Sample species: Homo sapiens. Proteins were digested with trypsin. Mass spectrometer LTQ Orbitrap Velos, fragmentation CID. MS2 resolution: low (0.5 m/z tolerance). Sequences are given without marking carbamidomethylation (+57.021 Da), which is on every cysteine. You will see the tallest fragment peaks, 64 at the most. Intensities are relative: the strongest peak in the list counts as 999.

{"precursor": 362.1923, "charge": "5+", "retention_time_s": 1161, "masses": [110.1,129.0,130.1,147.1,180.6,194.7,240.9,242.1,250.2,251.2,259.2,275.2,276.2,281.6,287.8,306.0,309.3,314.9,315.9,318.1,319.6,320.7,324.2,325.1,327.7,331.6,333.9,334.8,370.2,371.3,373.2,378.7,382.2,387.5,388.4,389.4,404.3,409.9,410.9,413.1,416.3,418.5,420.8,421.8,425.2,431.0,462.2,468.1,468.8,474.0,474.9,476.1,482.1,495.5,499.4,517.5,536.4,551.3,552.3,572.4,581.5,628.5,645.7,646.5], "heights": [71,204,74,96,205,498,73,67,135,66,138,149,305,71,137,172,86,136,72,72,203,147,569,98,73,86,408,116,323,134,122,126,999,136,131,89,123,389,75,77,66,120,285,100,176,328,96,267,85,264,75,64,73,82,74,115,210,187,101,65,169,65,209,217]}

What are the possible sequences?
HLHEGAKSETAEELKK
Match confidence: 0.99

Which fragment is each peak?
mz,ion
147.1,y1
275.2,y2
646.5,y5
409.9,y7^2
387.5,b7^2
495.5,b9^2
581.5,b11^2
628.5,y5-H2O
194.7,b3^2 or y3^2
259.2,b4^2 or y4^2
287.8,b5^2 or b8^3
370.2,b3-H2O or y3-H2O
517.5,y4 or b4

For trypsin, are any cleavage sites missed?
2 (after K7 and K15).

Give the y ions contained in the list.
y1, y2, y5 and y7.